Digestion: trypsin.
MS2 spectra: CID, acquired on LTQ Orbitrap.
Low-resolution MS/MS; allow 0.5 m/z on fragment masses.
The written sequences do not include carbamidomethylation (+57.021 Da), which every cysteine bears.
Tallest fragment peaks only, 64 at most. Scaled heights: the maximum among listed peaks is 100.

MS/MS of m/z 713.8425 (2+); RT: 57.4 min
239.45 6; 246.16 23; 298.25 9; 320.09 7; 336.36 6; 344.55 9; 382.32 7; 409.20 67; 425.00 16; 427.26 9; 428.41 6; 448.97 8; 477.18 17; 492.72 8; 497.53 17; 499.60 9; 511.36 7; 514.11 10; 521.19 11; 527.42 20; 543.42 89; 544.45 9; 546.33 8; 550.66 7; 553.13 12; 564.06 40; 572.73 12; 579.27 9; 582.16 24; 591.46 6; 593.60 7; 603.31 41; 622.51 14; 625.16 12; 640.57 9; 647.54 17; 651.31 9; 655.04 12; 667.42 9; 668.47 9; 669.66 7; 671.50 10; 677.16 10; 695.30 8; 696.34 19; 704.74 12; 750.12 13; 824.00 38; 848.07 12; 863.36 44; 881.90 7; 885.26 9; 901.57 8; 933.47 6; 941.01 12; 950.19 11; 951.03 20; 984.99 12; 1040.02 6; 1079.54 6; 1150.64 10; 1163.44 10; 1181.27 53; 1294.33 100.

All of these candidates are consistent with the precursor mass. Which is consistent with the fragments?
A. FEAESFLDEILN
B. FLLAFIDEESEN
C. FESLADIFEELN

A, which is FEAESFLDEILN.

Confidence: firm, 98%
What each peak is:
m/z 246.16: y2
m/z 603.31: y5
m/z 863.36: y7
m/z 950.19: y8
m/z 1079.54: y9
m/z 1150.64: y10
m/z 477.18: b4
m/z 564.06: b5
m/z 824.00: b7
m/z 1181.27: b10
m/z 1294.33: b11
m/z 933.47: y8-NH3
m/z 546.33: b5-H2O
m/z 1163.44: b10-H2O
m/z 320.09: a3
m/z 448.97: a4
m/z 704.74: parent-H2O 2+